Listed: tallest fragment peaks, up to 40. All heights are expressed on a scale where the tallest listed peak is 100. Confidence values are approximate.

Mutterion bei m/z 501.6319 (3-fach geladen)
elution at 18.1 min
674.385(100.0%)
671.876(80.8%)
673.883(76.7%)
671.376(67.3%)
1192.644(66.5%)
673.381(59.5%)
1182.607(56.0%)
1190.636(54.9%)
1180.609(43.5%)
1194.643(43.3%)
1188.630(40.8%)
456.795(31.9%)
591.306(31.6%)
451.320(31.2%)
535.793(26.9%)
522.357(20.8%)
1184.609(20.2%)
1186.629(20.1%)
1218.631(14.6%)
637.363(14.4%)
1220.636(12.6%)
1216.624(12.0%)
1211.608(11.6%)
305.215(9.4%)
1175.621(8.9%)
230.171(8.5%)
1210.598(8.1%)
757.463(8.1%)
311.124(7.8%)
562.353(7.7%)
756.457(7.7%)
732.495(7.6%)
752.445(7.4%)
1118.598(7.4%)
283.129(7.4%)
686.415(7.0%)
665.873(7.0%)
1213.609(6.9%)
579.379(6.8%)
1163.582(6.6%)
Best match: not identified

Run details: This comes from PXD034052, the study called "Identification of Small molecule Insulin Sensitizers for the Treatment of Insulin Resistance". Source species: Mus musculus. Sample conditions: multiplex: pooled TMTpro-16plex channels of mixed experimental conditions. Enzyme used for proteolysis: trypsin. Mass spectrometer Orbitrap Eclipse, fragmentation HCD.